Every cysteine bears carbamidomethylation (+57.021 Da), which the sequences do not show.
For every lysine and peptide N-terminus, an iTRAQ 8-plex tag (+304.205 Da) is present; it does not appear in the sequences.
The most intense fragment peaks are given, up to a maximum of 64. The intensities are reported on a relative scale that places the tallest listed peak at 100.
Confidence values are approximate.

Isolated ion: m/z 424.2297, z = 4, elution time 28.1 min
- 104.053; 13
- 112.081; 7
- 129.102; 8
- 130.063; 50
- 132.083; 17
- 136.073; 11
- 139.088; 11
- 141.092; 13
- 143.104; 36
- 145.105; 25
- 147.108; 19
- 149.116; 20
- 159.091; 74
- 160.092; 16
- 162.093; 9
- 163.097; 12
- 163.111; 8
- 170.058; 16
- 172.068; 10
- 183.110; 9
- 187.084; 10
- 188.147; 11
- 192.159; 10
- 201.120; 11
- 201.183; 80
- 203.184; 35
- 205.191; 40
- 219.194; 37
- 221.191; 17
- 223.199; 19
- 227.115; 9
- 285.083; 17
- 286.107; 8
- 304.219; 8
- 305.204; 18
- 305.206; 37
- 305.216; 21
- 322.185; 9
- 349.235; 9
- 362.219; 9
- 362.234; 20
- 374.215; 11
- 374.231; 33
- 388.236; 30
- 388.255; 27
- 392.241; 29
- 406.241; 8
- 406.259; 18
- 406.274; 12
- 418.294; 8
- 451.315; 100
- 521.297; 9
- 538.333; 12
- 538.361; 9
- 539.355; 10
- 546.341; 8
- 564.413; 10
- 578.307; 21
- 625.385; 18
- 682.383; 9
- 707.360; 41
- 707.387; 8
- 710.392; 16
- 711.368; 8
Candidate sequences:
#1 DSAM(+15.99)LEYLK (prob. 0.40)
Measured neutral mass: 1692.890 Da
Assigned peaks:
- 104.053; 13 <imm. M>
- 112.081; 7 <?>
- 129.102; 8 <?>
- 130.063; 50 <?>
- 132.083; 17 <?>
- 136.073; 11 <imm. Y>
- 139.088; 11 <?>
- 141.092; 13 <?>
- 143.104; 36 <?>
- 145.105; 25 <?>
- 147.108; 19 <?>
- 149.116; 20 <?>
- 159.091; 74 <?>
- 160.092; 16 <?>
- 162.093; 9 <?>
- 163.097; 12 <?>
- 163.111; 8 <?>
- 170.058; 16 <?>
- 172.068; 10 <?>
- 183.110; 9 <?>
- 187.084; 10 <?>
- 188.147; 11 <?>
- 192.159; 10 <?>
- 201.120; 11 <?>
- 201.183; 80 <?>
- 203.184; 35 <?>
- 205.191; 40 <?>
- 219.194; 37 <?>
- 221.191; 17 <?>
- 223.199; 19 <?>
- 227.115; 9 <?>
- 285.083; 17 <?>
- 286.107; 8 <?>
- 304.219; 8 <?>
- 305.204; 18 <?>
- 305.206; 37 <?>
- 305.216; 21 <?>
- 322.185; 9 <?>
- 349.235; 9 <?>
- 362.219; 9 <?>
- 362.234; 20 <?>
- 374.215; 11 <?>
- 374.231; 33 <?>
- 388.236; 30 <?>
- 388.255; 27 <?>
- 392.241; 29 <a1>
- 406.241; 8 <?>
- 406.259; 18 <?>
- 406.274; 12 <?>
- 418.294; 8 <?>
- 451.315; 100 <y1>
- 521.297; 9 <?>
- 538.333; 12 <?>
- 538.361; 9 <?>
- 539.355; 10 <?>
- 546.341; 8 <?>
- 564.413; 10 <y2>
- 578.307; 21 <b3>
- 625.385; 18 <?>
- 682.383; 9 <?>
- 707.360; 41 <?>
- 707.387; 8 <?>
- 710.392; 16 <?>
- 711.368; 8 <?>

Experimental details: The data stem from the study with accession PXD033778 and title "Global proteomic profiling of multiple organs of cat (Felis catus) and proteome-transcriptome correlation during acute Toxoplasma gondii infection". The biological source of the sample is Felis catus. Recorded for this sample: time: 7 days post-infection. Protease: trypsin. Spectra were acquired on TripleTOF 5600.